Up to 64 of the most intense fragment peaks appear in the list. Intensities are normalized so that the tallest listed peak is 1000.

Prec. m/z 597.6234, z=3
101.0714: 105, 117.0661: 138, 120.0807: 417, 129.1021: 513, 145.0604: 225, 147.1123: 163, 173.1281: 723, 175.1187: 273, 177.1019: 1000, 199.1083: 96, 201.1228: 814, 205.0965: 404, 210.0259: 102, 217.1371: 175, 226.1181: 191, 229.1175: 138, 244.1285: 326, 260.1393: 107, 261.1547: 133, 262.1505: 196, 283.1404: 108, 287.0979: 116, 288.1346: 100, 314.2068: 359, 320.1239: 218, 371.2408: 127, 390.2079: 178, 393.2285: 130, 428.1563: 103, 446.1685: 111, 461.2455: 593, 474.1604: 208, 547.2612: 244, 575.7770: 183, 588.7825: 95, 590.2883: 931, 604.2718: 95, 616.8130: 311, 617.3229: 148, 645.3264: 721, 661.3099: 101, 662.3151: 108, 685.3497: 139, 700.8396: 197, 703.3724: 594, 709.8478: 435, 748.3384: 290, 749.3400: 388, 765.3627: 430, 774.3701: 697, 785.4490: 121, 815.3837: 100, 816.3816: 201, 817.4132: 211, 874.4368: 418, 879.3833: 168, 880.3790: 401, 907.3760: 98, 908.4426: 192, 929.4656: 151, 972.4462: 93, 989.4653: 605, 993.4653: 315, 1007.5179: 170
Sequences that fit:
#1 SGVEQ[+0.9840]GPQVDKEQFNK | very strong
PTMs: deamidation on Q5 | Chemical formula: C76H119N21O29 | Calculated mass: 1789.8483 Da | Precursor error: +0.1 ppm | Explained intensity: 31% | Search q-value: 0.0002 | Source protein: Aldehyde dehydrogenase domain-containing protein (AXG93_3825s1230, A0A176W9A7) | Location: 390-405 | Protein's organism: Marchantia polymorpha | Order taken from the database: S1-G2, P7-Q8, D10-F14
Ion assignments:
immonium Q	101.0714
a(2)+	117.0661
immonium F	120.0807
y(1)-H2O+	129.1021
b(2)+	145.0604
y(1)+	147.1123
b(3)-H2O+	226.1181
b(3)+	244.1285
y(2)+	261.1547
int. GPQ	283.1404
y(10)++	616.8130
y(11)++	645.3264
y(12)-H2O++	700.8396
y(12)++	709.8478
y(13)-H2O++	765.3627
y(13)++	774.3701
y(14)-NH3++	815.3837
y(7)+	908.4426
y(8)+	1007.5179

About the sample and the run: Biological source: Marchantia polymorpha. Sample conditions: run type: fraction series; material: thallus with rhizoids; pooled conditions: Tak-1, Tak-2, Mpfer-1, Mpmri-1; extract: strong cation exchange fractionation; fraction: SCX fraction 5. Protease: trypsin. Acquisition details: instrument Q Exactive Plus, fragmentation HCD.